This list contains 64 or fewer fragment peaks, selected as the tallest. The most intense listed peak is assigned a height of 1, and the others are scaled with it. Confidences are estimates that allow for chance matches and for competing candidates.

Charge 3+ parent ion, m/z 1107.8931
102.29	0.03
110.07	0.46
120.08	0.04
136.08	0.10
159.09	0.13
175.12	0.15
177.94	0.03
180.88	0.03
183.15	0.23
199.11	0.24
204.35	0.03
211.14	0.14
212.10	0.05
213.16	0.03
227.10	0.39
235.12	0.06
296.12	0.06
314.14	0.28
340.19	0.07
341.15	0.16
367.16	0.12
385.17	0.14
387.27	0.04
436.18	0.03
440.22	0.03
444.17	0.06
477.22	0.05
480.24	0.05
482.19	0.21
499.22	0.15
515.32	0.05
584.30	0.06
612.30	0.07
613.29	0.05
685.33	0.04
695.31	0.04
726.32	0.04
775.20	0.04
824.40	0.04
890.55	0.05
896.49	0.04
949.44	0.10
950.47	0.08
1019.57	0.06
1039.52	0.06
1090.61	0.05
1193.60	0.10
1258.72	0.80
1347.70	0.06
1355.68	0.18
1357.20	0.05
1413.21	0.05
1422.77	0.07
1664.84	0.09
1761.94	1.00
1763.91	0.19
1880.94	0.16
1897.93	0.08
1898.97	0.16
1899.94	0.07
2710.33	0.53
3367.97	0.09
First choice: IPESANPLDNSWVHPENYPAAEVIYQIVR
Confidence: probable, 90%
Mods: none
Formula: C151H225N39O46
Monoisotopic mass: 3320.6466 Da
Residues whose order the peaks leave open: I1-P2, S4-N6, P7-V13, E16-Y18, P19-A20, V23-Y25, I27-V28
Annotation: 1761.94 is y15, 1258.72 is y11, 2710.33 is y23, 110.07 is imm H, 227.10 is internal-PE, 314.14 is internal-PES, 199.11 is internal-PE-CO, 183.15 is a2, 1355.68 is y23++, 1898.97 is y16, 1880.94 is y16-H2O, 341.15 is internal-PEN, 175.12 is y1, 499.22 is internal-PESAN, 385.17 is internal-PESA, 211.14 is b2, 159.09 is imm W, 136.08 is imm Y, 1664.84 is y14, 612.30 is b6, 340.19 is b3, 584.30 is a6, 235.12 is internal-HP, 296.12 is internal-PES-H2O, 1019.57 is y8, 212.10 is internal-NP, 480.24 is b5-H2O, 515.32 is y4, 1090.61 is y9, 890.55 is y7, 387.27 is y3

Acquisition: Sample conditions: material: cell pellet. Proteolysis was carried out with trypsin. MS used: Q Exactive.